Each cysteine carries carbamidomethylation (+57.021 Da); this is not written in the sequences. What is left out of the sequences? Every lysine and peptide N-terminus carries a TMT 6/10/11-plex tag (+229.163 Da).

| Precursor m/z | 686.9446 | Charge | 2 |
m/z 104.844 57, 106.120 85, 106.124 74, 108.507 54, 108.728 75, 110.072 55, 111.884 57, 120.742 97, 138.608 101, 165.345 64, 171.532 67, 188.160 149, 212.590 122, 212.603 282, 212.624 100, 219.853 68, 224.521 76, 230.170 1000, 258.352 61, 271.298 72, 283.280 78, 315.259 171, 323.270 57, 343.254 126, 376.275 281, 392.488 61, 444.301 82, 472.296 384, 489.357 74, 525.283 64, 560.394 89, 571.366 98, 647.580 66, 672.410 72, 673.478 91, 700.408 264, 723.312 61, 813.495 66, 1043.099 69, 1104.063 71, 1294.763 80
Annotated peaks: 376.275 y(1); 489.357 y(2); 560.394 y(3); 673.478 y(4); 343.254 b(1); 472.296 b(2); 571.366 b(3); 700.408 b(4); 813.495 b(5); 315.259 a(1); 444.301 a(2); 672.410 a(4); 230.170 cleaved tag
Proposed peptides:
1. LEVEIAIK: very likely
2. LEVELALK: long shot
Mods: only the fixed ones
Matched intensity: 55%
Bonds covered: 7 of 7
Precursor neutral mass: 1371.875 Da

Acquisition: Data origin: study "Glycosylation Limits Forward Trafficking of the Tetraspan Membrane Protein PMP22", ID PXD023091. Sample source (organism): Homo sapiens. Sample details: strain: HEK293; material: cell lysate; treatment: anti-myc co-immunoprecipitation (PMP22 bait); extract: anti-myc immunoprecipitate; method: TMT 6-plex, MudPIT LC-MS/MS. Proteolysis: trypsin. Fragmentation: HCD.